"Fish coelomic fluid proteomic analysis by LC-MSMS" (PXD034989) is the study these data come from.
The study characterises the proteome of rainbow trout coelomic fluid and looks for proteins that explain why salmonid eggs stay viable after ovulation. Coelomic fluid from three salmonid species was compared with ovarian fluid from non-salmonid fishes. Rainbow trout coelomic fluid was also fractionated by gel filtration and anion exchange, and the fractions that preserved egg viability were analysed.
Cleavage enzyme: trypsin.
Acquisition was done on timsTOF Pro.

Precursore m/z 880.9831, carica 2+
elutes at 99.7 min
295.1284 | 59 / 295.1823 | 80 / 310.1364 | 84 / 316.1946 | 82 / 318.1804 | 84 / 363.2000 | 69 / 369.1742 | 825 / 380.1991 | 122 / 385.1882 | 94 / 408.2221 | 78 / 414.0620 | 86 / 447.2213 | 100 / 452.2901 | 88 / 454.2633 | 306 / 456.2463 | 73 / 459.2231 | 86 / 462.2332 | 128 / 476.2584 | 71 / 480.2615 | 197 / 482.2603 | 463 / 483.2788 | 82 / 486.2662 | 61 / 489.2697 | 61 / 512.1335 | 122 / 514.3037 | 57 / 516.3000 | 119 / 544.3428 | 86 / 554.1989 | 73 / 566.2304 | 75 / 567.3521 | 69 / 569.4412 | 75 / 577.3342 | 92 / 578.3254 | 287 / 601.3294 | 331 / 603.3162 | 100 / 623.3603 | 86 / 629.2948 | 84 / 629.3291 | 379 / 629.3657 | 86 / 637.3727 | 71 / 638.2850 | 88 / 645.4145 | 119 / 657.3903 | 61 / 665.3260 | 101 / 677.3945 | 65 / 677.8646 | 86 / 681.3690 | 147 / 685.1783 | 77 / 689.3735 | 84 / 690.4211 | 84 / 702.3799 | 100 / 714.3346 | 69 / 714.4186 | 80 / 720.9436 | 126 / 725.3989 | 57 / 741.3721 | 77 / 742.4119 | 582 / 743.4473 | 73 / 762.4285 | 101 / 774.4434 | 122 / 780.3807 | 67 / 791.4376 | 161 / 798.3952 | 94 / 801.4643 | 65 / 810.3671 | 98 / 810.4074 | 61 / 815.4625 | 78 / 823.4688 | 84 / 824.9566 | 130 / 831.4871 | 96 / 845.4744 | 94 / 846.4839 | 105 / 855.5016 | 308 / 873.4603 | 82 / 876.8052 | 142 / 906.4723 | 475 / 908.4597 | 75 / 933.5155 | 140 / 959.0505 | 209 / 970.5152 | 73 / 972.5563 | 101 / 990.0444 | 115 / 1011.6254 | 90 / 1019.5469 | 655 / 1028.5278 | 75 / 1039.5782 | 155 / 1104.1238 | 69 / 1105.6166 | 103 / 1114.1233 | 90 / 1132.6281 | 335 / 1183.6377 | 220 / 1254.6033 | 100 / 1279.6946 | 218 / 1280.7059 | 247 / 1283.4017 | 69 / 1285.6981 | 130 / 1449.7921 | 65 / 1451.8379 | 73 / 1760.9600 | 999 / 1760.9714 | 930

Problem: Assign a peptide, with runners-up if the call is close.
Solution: DPVGLFLLDNVVANFK
Estimated probability: 99%

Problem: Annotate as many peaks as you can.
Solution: internal-GLF = 318.1804; b4 = 369.1742; y3 = 408.2221; a5 = 454.2633; internal-LLDN = 456.2463; y4-17 = 462.2332; b5 = 482.2603; internal-FLLD = 489.2697; internal-PVGLF = 514.3037; y5 = 578.3254; a6 = 601.3294; b6 = 629.3291; y6 = 677.3945; a7 = 714.4186; y13^2+ = 725.3989; b7 = 742.4119; y7 = 791.4376; y15^2+ = 823.4688; b8 = 855.5016; y8 = 906.4723; b9 = 970.5152; y9 = 1019.5469; y10 = 1132.6281; b11 = 1183.6377; y11 = 1279.6946; y11 iso1 = 1280.7059; y13 = 1449.7921; parent = 1760.9600